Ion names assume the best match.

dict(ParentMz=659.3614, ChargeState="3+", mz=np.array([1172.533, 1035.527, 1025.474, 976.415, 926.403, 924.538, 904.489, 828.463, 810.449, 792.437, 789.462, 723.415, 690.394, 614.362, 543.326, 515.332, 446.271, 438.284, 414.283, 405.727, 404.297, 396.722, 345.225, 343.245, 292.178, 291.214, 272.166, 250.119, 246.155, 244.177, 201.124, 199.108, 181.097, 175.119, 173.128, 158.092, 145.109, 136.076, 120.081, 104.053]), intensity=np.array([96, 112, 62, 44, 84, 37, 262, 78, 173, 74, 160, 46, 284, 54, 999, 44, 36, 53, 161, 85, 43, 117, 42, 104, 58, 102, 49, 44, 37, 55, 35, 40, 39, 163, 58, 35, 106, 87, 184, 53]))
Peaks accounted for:
y1 +R 175.119
y2 +A 246.155
y3 +V 345.225
y4 +T 446.271
y5^2+ +P 272.166
y6 +F 690.394
y7 +V 789.462
y8 +D 904.489
y9 +M 1035.527
b1 +[+144.1021]-V 244.177
b2 +V 343.245
b3 +A 414.283
b4 +E 543.326
b7 +PTS 828.463
y1-NH3 158.092
b6-H2O 723.415
b7-H2O 810.449
a4 515.332
internal-SL-CO 173.128
internal-PT-H2O 181.097
internal-PT 199.108
internal-SL 201.124
immonium M 104.053
immonium F 120.081
intact tag 145.109
Leading candidate: [+144.1021]-VVAEPTSLMDVFPTVAR - confident, 99%
Formula: C86[13C]3H146N21[15N]O26S; Bonds covered: 14 of 16; From protein: Steryl-sulfatase (Sts, P50427); Species: Mus musculus; Precursor neutral mass: 1975.062 Da

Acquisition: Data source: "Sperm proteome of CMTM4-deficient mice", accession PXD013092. The specimen is from Mus musculus. Conditions of this sample: material: sperm; itraq mix: Cmtm4 knockout and wild type. Proteolysis: trypsin. Data acquired on Q Exactive.